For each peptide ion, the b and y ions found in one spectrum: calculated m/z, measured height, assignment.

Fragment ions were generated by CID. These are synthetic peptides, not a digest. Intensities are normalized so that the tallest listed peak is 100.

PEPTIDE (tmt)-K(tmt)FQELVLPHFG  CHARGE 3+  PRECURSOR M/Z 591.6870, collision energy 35
mz[223.108] = 4 [y2];
mz[360.167] = 2 [y3];
mz[431.781] = 1 [b3²⁺];
mz[457.219] = 8 [y4];
mz[496.302] = 7 [b4²⁺];
mz[552.845] = 19 [b5²⁺];
mz[570.303] = 4 [y5];
mz[602.379] = 77 [b6²⁺];
mz[658.921] = 100 [b7²⁺];
mz[707.447] = 10 [b8²⁺];
mz[775.977] = 27 [b9²⁺];
mz[1316.834] = 2 [b7]

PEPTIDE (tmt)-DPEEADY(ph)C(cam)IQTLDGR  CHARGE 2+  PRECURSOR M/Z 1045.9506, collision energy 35
mz[345.197] = 78 [b1];
mz[347.167] = 5 [y3];
mz[401.725] = 1 [y7²⁺];
mz[442.250] = 4 [b2];
mz[460.251] = 7 [y4];
mz[561.299] = 16 [y5];
mz[571.292] = 28 [b3];
mz[603.255] = 1 [y9²⁺];
mz[660.768] = 1 [y10²⁺];
mz[689.358] = 12 [y6];
mz[696.287] = 1 [y11²⁺];
mz[700.335] = 37 [b4];
mz[760.808] = 2 [y12²⁺];
mz[771.372] = 16 [b5];
mz[802.442] = 11 [y7];
mz[825.329] = 3 [y13²⁺];
mz[873.856] = 10 [y14²⁺];
mz[886.399] = 89 [b6];
mz[962.472] = 12 [y8];
mz[1129.429] = 12 [b7];
mz[1205.502] = 67 [y9];
mz[1289.459] = 9 [b8];
mz[1320.529] = 17 [y10];
mz[1391.566] = 37 [y11];
mz[1402.544] = 16 [b9];
mz[1520.609] = 8 [y12];
mz[1530.602] = 18 [b10];
mz[1631.650] = 8 [b11];
mz[1649.651] = 15 [y13];
mz[1744.734] = 3 [b12];
mz[1746.704] = 100 [y14];
mz[1859.761] = 45 [b13];
mz[1916.782] = 4 [b14]

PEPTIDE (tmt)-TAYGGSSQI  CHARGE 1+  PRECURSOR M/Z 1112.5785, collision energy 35
mz[331.218] = 4 [b1];
mz[402.255] = 21 [b2];
mz[548.267] = 2 [y6];
mz[565.318] = 40 [b3];
mz[622.340] = 24 [b4];
mz[679.361] = 26 [b5];
mz[711.331] = 6 [y7];
mz[766.393] = 46 [b6];
mz[782.368] = 5 [y8];
mz[853.425] = 42 [b7];
mz[981.484] = 100 [b8]

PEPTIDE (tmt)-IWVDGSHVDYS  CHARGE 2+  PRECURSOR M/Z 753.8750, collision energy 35
mz[343.254] = 2 [b1];
mz[489.712] = 3 [y9²⁺];
mz[512.774] = 33 [b7²⁺];
mz[529.334] = 1 [b2];
mz[562.309] = 14 [b8²⁺];
mz[620.267] = 100 [y5];
mz[628.402] = 3 [b3];
mz[701.354] = 39 [b10²⁺];
mz[743.429] = 8 [b4];
mz[764.321] = 2 [y7];
mz[800.450] = 2 [b5];
mz[879.348] = 1 [y8];
mz[887.482] = 12 [b6];
mz[1024.541] = 5 [b7];
mz[1123.610] = 1 [b8];
mz[1164.496] = 2 [y10]

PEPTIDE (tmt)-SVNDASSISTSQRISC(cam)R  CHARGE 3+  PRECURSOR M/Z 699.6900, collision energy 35
mz[317.202] = 5 [b1];
mz[335.150] = 11 [y2];
mz[410.216] = 2 [y6²⁺];
mz[416.271] = 6 [b2];
mz[422.182] = 7 [y3];
mz[453.732] = 2 [y7²⁺];
mz[504.256] = 3 [y8²⁺];
mz[530.314] = 7 [b3];
mz[535.266] = 8 [y4];
mz[547.772] = 4 [y9²⁺];
mz[604.314] = 5 [y10²⁺];
mz[645.341] = 60 [b4];
mz[647.830] = 5 [y11²⁺];
mz[691.367] = 10 [y5];
mz[716.378] = 9 [b5];
mz[726.865] = 100 [y13²⁺];
mz[781.902] = 12 [b13²⁺];
mz[784.378] = 7 [y14²⁺];
mz[803.410] = 10 [b6];
mz[819.425] = 7 [y6];
mz[838.444] = 7 [b14²⁺];
mz[841.400] = 11 [y15²⁺];
mz[881.960] = 6 [b15²⁺];
mz[890.442] = 21 [b7];
mz[906.457] = 1 [y7];
mz[961.976] = 21 [b16²⁺];
mz[1003.526] = 5 [b8];
mz[1090.558] = 2 [b9];
mz[1094.537] = 1 [y9];
mz[1191.605] = 1 [b10];
mz[1278.637] = 2 [b11]

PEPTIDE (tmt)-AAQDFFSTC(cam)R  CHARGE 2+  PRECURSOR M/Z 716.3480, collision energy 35
mz[301.207] = 12 [b1];
mz[335.150] = 2 [y2];
mz[372.244] = 9 [b2];
mz[436.197] = 2 [y3];
mz[500.303] = 10 [b3];
mz[523.229] = 5 [y4];
mz[615.330] = 100 [b4];
mz[670.298] = 18 [y5];
mz[762.398] = 19 [b5];
mz[817.366] = 98 [y6];
mz[909.467] = 22 [b6];
mz[932.393] = 9 [y7];
mz[996.499] = 11 [b7];
mz[1060.452] = 8 [y8];
mz[1097.547] = 4 [b8];
mz[1131.489] = 16 [y9];
mz[1257.577] = 6 [b9]

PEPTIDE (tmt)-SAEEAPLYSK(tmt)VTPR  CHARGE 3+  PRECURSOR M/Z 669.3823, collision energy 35
mz[272.172] = 13 [y2];
mz[317.202] = 12 [b1];
mz[373.219] = 10 [y3];
mz[388.239] = 11 [b2];
mz[415.276] = 5 [y5²⁺];
mz[458.793] = 15 [y6²⁺];
mz[472.288] = 27 [y4];
mz[517.282] = 38 [b3];
mz[540.324] = 34 [y7²⁺];
mz[596.866] = 8 [y8²⁺];
mz[645.393] = 78 [y9²⁺];
mz[646.325] = 100 [b4];
mz[680.911] = 97 [y10²⁺];
mz[717.362] = 64 [b5];
mz[745.432] = 51 [y11²⁺];
mz[767.930] = 63 [b10²⁺];
mz[809.954] = 17 [y12²⁺];
mz[814.414] = 6 [b6];
mz[817.464] = 26 [b11²⁺];
mz[829.546] = 10 [y5];
mz[845.472] = 42 [y13²⁺];
mz[867.988] = 85 [b12²⁺];
mz[916.578] = 72 [y6];
mz[927.498] = 47 [b7];
mz[1079.641] = 12 [y7];
mz[1090.562] = 7 [b8];
mz[1192.725] = 3 [y8];
mz[1289.778] = 14 [y9];
mz[1360.815] = 2 [y10];
mz[1489.858] = 3 [y11]

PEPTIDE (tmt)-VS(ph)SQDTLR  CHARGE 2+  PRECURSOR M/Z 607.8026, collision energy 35
mz[175.119] = 5 [y1];
mz[288.203] = 5 [y2];
mz[329.239] = 13 [b1];
mz[360.188] = 2 [y6²⁺];
mz[389.251] = 100 [y3];
mz[443.687] = 4 [y7²⁺];
mz[496.237] = 16 [b2];
mz[504.278] = 14 [y4];
mz[583.269] = 17 [b3];
mz[632.336] = 14 [y5];
mz[711.328] = 8 [b4];
mz[719.368] = 55 [y6];
mz[826.355] = 57 [b5];
mz[886.367] = 8 [y7];
mz[927.402] = 6 [b6];
mz[1040.486] = 7 [b7]

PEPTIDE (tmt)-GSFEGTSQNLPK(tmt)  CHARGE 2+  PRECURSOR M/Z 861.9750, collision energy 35
mz[287.192] = 2 [b1];
mz[374.224] = 3 [b2];
mz[376.276] = 14 [y1];
mz[458.277] = 2 [y6²⁺];
mz[473.328] = 100 [y2];
mz[521.292] = 8 [b3];
mz[586.413] = 10 [y3];
mz[601.833] = 1 [y9²⁺];
mz[650.335] = 28 [b4];
mz[675.367] = 1 [y10²⁺];
mz[700.456] = 14 [y4];
mz[707.356] = 6 [b5];
mz[808.404] = 19 [b6];
mz[828.514] = 18 [y5];
mz[895.436] = 6 [b7];
mz[915.546] = 12 [y6];
mz[1016.594] = 4 [y7];
mz[1023.494] = 11 [b8];
mz[1073.615] = 25 [y8];
mz[1137.537] = 37 [b9];
mz[1202.658] = 7 [y9];
mz[1250.621] = 71 [b10];
mz[1347.674] = 4 [b11];
mz[1349.726] = 3 [y10];
mz[1436.758] = 3 [y11]

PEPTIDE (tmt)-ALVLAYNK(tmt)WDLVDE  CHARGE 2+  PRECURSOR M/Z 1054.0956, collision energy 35
mz[301.207] = 2 [b1];
mz[414.291] = 12 [b2];
mz[513.360] = 20 [b3];
mz[626.444] = 16 [b4];
mz[666.426] = 8 [b8²⁺];
mz[697.481] = 15 [b5];
mz[759.466] = 7 [b9²⁺];
mz[816.979] = 100 [b10²⁺];
mz[860.544] = 7 [b6];
mz[873.521] = 44 [b11²⁺];
mz[923.056] = 55 [b12²⁺];
mz[974.587] = 6 [b7];
mz[980.569] = 93 [b13²⁺];
mz[1133.604] = 5 [y7];
mz[1247.647] = 9 [y8];
mz[1331.845] = 4 [b8];
mz[1410.710] = 12 [y9];
mz[1481.747] = 8 [y10];
mz[1517.924] = 2 [b9];
mz[1594.831] = 10 [y11];
mz[1693.900] = 4 [y12];
mz[1806.984] = 2 [y13]

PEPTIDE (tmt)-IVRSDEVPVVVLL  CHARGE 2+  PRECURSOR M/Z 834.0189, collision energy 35
mz[465.266] = 1 [b6²⁺];
mz[514.801] = 1 [b7²⁺];
mz[563.327] = 2 [b8²⁺];
mz[598.424] = 2 [b3];
mz[613.361] = 14 [y11²⁺];
mz[639.444] = 2 [y6];
mz[662.895] = 53 [y12²⁺];
mz[711.930] = 100 [b11²⁺];
mz[768.472] = 56 [b12²⁺];
mz[800.483] = 3 [b5];
mz[929.525] = 2 [b6];
mz[1028.594] = 11 [b7];
mz[1224.715] = 3 [b9];
mz[1225.715] = 1 [y11];
mz[1323.783] = 5 [b10];
mz[1324.783] = 2 [y12];
mz[1422.852] = 3 [b11]

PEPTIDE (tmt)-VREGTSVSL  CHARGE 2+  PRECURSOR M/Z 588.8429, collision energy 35
mz[219.134] = 15 [y2];
mz[329.239] = 3 [b1];
mz[336.206] = 2 [b4²⁺];
mz[386.729] = 7 [b5²⁺];
mz[430.245] = 37 [b6²⁺];
mz[479.780] = 53 [b7²⁺];
mz[485.340] = 5 [b2];
mz[506.282] = 2 [y5];
mz[523.296] = 100 [b8²⁺];
mz[563.304] = 2 [y6];
mz[614.382] = 4 [b3];
mz[671.404] = 1 [b4];
mz[772.451] = 3 [b5];
mz[848.447] = 6 [y8];
mz[859.484] = 11 [b6];
mz[958.552] = 31 [b7];
mz[1045.584] = 4 [b8]

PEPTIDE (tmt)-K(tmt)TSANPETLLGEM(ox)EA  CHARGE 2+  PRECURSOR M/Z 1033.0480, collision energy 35
mz[366.133] = 3 [y3];
mz[552.197] = 3 [y5];
mz[587.428] = 10 [b1];
mz[593.845] = 13 [b7²⁺];
mz[644.369] = 40 [b8²⁺];
mz[665.281] = 17 [y6];
mz[688.476] = 7 [b2];
mz[700.911] = 73 [b9²⁺];
mz[757.453] = 80 [b10²⁺];
mz[778.365] = 7 [y7];
mz[785.964] = 27 [b11²⁺];
mz[846.545] = 17 [b4];
mz[850.485] = 100 [b12²⁺];
mz[879.413] = 7 [y8];
mz[924.003] = 50 [b13²⁺];
mz[960.588] = 73 [b5];
mz[988.524] = 73 [b14²⁺];
mz[1105.508] = 23 [y10];
mz[1186.683] = 27 [b7];
mz[1219.551] = 3 [y11];
mz[1287.731] = 27 [b8];
mz[1400.815] = 30 [b9];
mz[1513.899] = 37 [b10];
mz[1570.921] = 7 [b11];
mz[1699.963] = 10 [b12]